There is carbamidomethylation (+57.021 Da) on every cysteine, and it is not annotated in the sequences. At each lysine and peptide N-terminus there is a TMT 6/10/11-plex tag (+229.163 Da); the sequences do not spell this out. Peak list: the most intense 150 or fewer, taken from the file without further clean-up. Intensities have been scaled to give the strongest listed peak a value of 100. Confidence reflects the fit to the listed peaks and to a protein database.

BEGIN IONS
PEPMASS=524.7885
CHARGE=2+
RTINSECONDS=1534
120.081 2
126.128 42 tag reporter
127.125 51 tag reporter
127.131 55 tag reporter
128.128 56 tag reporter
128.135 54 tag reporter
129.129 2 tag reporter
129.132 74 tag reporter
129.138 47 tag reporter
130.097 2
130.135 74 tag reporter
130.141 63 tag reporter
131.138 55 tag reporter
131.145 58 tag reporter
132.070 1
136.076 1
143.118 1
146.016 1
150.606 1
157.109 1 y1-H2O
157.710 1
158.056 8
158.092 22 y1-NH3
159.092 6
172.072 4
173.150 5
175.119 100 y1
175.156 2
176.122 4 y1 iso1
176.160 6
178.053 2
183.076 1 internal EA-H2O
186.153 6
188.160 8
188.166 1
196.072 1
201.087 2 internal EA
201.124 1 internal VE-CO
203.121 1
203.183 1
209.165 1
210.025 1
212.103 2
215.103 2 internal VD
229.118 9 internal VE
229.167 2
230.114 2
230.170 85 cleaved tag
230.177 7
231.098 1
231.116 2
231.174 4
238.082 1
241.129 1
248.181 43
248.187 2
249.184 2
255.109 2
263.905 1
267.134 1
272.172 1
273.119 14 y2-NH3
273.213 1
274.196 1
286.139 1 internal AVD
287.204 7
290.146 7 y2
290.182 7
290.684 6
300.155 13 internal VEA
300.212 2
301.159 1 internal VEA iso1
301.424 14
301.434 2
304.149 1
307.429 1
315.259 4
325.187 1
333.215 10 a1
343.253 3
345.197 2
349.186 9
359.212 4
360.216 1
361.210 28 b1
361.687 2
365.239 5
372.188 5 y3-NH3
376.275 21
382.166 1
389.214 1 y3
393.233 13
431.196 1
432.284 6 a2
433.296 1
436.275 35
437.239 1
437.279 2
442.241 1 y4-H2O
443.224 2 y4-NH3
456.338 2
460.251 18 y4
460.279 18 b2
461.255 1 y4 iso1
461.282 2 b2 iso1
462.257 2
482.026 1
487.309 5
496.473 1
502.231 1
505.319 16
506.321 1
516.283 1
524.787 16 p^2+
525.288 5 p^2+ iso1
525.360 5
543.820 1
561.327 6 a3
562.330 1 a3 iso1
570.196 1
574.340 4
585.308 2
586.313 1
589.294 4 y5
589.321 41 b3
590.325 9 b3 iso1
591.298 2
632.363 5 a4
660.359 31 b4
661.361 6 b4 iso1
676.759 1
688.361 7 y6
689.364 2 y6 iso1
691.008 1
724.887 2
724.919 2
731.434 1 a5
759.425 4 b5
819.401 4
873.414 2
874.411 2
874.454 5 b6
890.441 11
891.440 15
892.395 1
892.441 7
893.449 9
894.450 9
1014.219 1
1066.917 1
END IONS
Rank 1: MVEAVDR
Confidence: 0.99
Calculated mass: 1047.5586 Da | Bond coverage: 6 of 6 | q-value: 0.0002 | Precursor neutral mass: 1047.562 Da | Order taken from the database: none

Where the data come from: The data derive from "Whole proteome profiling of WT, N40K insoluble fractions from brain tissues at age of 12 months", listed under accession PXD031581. Species of origin: Mus musculus. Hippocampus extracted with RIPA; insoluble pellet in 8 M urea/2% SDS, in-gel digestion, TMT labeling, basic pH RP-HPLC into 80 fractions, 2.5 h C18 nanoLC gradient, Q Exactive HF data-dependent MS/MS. Recorded for this sample: run type: fraction series; material: hippocampus; time: 12 months of age; extract: RIPA-insoluble fraction (8 M urea, 2% SDS); tmt mix: wild type and N40K transgenic; fraction: 30. Digest: trypsin. Recorded with HCD fragmentation (instrument: Q Exactive HF).